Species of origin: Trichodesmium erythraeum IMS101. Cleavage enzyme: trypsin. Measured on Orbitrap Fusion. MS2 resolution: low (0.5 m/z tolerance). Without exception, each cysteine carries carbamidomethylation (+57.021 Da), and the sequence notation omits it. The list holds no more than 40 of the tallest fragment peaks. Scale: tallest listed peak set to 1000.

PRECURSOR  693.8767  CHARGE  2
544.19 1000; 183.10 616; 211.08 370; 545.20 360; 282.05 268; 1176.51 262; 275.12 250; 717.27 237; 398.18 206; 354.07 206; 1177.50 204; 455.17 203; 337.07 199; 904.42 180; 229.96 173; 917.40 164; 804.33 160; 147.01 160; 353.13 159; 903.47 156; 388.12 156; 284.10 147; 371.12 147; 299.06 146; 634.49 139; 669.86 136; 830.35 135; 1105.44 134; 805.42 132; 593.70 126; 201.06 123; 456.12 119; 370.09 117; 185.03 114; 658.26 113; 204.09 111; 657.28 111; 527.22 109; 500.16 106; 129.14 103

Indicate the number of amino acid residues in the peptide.
Number of residues: 14.

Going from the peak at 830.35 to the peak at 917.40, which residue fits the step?
The separation is 87.05, consistent with serine (S) at residue mass 87.03.

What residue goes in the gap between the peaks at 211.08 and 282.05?
The match is alanine (A): gap 70.97, residue mass 71.04.

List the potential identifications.
* PLASTSIAEEIAGK: firm

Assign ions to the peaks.
y(1) 147.01, a(2) 183.10, y(2) 204.09, b(2) 211.08, y(3) 275.12, b(3) 282.05, y(4)-H2O 370.09, y(4)-NH3 371.12, y(4) 388.12, y(5)-NH3 500.16, y(11)-H2O²⁺ 544.19, y(7) 717.27, y(8) 830.35, y(9) 917.40, y(11) 1105.44, y(12) 1176.51, y(12) isotope 1177.50

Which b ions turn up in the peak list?
b2 and b3.

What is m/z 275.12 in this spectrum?
m/z 275.12: y(3), the last 3 residues (AGK), charge 1+.

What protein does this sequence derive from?
DUF3134 domain-containing protein (Tery_4590, Q10W08), residues 108 to 121.

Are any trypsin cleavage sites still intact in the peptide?
Missed cleavages: none.